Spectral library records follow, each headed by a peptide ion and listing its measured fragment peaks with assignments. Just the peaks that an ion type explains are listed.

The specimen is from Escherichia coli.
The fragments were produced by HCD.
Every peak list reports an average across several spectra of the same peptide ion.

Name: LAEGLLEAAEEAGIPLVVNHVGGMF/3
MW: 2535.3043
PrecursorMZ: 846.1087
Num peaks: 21
185.128 16 b2
300.154 11 EGL internal
310.211 25 PLV internal
314.170 9 b3
585.310 41 y11++
597.359 13 b6
647.295 29 y6
660.381 45 PLVVNH internal
726.404 18 b7
761.336 25 y7
762.350 9 y7 M+1
797.440 22 b8
798.430 9 b8 M+1
860.408 34 y8
868.474 16 b9
959.473 44 y9
997.518 18 b10
1072.557 17 y10
1126.559 20 b11
1169.611 100 y11
1254.620 16 b13
ID confidence: 99%

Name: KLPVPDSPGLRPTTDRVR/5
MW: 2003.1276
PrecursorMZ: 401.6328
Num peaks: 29
158.094 9 y1-NH3
175.120 39 y1
185.093 15 SP internal
213.088 37 PD internal
215.649 18 y3++
224.177 25 b2-H2O
242.188 14 b2
322.215 21 b3-NH3
339.241 31 b3
390.897 10 y10+++
410.316 9 a4
421.282 11 b4-NH3
422.737 9 y7++
423.248 75 y11+++
438.310 19 b4
446.256 14 b9++
452.260 100 y12+++
490.602 54 y13+++
522.954 48 y14+++
577.330 18 y10-NH3++
625.363 13 y11-H2O++
625.859 22 y11-NH3++
634.369 23 y11++
668.879 14 y12-H2O++
669.376 19 y12-NH3++
677.885 19 y12++
726.393 13 y13-H2O++
726.890 14 y13-NH3++
735.399 16 y13++
ID confidence: 99%